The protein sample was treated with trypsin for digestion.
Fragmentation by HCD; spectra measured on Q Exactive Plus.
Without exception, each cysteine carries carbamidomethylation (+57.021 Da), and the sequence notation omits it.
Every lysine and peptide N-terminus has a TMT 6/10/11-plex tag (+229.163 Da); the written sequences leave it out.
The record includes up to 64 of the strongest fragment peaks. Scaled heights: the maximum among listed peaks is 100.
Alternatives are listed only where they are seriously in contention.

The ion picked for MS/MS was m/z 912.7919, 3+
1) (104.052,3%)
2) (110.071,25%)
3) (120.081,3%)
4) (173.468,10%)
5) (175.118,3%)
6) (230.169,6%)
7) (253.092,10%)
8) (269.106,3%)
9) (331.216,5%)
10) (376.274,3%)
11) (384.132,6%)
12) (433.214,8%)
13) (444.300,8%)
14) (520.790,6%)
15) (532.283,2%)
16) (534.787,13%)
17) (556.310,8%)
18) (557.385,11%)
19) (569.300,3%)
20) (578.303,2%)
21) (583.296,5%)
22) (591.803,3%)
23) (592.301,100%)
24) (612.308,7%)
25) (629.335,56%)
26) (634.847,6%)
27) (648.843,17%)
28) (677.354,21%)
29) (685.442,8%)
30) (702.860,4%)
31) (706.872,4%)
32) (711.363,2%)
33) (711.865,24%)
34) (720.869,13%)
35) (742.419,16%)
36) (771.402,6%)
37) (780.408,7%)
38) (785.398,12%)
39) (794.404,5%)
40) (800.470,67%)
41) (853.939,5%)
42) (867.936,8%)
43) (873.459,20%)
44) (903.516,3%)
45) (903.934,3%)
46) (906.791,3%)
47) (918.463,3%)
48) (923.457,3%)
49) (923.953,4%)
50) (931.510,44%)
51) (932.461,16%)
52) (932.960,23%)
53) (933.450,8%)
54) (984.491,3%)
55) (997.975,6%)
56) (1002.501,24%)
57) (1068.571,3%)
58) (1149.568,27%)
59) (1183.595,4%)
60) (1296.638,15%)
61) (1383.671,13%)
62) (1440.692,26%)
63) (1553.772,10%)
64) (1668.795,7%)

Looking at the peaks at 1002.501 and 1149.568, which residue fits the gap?
The distance between the peaks is 147.067, which fits the residue mass of phenylalanine (F), 147.068.

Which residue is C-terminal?
R (arginine).

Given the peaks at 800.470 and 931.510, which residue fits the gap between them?
The match is methionine (M): gap 131.040, residue mass 131.040.

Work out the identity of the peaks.
175.118 y1, 433.214 y5, 532.283 y6, 629.335 y7, 742.419 y8, 873.459 y9, 1002.501 y10, 1149.568 y11, 1296.638 y12, 1383.671 y13, 1440.692 y14, 1553.772 y15, 1668.795 y16, 331.216 b1, 444.300 b2, 557.385 b3, 685.442 b4, 800.470 b5, 931.510 b6, 1068.571 b7, 534.787 b7(2+), 1183.595 b8, 592.301 b8(2+), 648.843 b9(2+), 677.354 b10(2+), 720.869 b11(2+), 794.404 b12(2+), 867.936 b13(2+), 932.461 b14(2+), 997.975 b15(2+), 612.308 y7-17, 984.491 y10-18, 583.296 b8-18(2+), 711.865 b11-18(2+), 785.398 b12-18(2+), 923.457 b14-18(2+), 923.953 b14-17(2+), 903.516 a6, 906.791 parent-18(3+), 253.092 internal HD, 269.106 internal MH, 384.132 internal DMH, 104.052 immonium M, 110.071 immonium H, 120.081 immonium F, 230.169 tag ion, 932.960 b14(2+) iso1

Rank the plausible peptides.
TILQDMHDLGSFFEMLPVGGGSR
Conf.: 0.99
Alternatives: none